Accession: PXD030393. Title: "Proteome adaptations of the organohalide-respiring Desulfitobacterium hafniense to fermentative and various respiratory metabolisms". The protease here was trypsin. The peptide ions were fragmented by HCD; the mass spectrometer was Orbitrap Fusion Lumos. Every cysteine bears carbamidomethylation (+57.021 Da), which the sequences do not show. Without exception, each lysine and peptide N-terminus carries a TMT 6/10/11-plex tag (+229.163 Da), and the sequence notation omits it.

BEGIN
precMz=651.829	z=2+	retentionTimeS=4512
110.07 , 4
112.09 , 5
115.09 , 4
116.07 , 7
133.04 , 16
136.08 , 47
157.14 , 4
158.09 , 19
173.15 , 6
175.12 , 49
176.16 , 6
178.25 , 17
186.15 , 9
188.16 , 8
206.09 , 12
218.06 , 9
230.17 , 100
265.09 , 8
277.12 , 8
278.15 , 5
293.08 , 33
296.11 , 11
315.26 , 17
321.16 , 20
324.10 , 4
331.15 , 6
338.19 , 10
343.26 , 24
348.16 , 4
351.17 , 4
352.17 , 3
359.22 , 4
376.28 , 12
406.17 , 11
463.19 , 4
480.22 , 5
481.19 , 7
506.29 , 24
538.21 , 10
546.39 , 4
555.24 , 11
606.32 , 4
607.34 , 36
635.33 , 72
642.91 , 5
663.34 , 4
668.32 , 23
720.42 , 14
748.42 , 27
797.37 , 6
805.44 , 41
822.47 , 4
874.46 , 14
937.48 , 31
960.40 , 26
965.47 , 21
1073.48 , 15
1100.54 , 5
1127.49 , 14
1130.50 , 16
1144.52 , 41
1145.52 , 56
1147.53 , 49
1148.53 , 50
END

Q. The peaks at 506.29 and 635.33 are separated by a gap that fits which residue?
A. The peaks are 129.04 apart, matching glutamate (E) with residue mass 129.04.

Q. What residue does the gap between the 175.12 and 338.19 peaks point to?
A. The separation is 163.07, consistent with tyrosine (Y) at residue mass 163.06.

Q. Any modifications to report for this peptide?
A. Yes, this peptide has dioxidation on M2.

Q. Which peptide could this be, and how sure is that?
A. LM(diox)EIGCYR (strong)

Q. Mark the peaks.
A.
imm R-NH3	112.09
imm C(cam)	133.04
imm Y	136.08
y1-NH3	158.09
y1	175.12
int(GC)	218.06
cleaved tag	230.17
int(M(diox)E-CO)	265.09
int(M(diox)E)	293.08
int(CY-CO)	296.11
a1	315.26
y2-NH3	321.16
int(CY)	324.10
int(IGC)	331.15
y2	338.19
b1	343.26
int(M(diox)EI)	406.17
int(M(diox)EIG)	463.19
y3-NH3	481.19
b2	506.29
y4-NH3	538.21
y4	555.24
a3	607.34
b3	635.33
y5	668.32
a4	720.42
b4	748.42
y6	797.37
b5	805.44
a6	937.48
y7	960.40
b6	965.47